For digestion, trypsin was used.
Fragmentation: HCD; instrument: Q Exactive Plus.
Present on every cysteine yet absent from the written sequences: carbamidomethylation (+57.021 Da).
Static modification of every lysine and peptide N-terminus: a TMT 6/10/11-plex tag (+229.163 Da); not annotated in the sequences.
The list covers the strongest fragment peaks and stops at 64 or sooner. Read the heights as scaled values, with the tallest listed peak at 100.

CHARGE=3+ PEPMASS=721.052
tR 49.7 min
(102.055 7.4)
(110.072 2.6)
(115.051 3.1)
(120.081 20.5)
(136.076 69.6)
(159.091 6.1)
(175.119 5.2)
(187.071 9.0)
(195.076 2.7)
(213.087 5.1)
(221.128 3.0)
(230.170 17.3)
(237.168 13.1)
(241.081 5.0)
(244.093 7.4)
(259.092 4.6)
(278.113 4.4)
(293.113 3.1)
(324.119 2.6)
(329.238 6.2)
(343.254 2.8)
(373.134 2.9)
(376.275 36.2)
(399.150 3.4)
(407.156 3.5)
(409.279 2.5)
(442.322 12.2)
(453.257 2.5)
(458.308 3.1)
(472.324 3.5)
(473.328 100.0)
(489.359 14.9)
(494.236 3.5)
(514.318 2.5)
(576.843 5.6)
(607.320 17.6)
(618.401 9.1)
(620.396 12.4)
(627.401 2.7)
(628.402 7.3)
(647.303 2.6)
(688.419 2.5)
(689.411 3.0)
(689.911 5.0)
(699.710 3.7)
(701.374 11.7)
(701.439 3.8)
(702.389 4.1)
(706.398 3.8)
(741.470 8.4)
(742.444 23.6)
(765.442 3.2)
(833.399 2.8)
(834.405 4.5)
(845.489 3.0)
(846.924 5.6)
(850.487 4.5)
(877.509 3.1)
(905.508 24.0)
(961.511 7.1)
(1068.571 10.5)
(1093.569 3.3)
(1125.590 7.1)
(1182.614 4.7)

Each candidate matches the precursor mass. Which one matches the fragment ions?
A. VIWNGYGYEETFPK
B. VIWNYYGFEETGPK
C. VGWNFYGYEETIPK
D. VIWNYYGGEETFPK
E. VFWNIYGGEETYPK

VIWNYYGGEETFPK (D).

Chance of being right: 0.99
Labelled peaks:
102.06 → imm E
115.05 → internal GG
120.08 → imm F
136.08 → imm Y
159.09 → imm W
187.07 → internal GE
230.17 → whole tag
237.17 → y2++
241.08 → internal EE-H2O
244.09 → internal GGE
259.09 → internal EE
278.11 → internal NY
329.24 → b1
373.13 → internal GGEE
376.28 → y1
407.16 → internal YGGE
442.32 → b2
473.33 → y2
620.40 → y3
628.40 → b3
742.44 → b4
850.49 → y5
877.51 → a5
905.51 → b5
961.51 → y6-H2O
1068.57 → b6
1093.57 → y8
1125.59 → b7
1182.61 → b8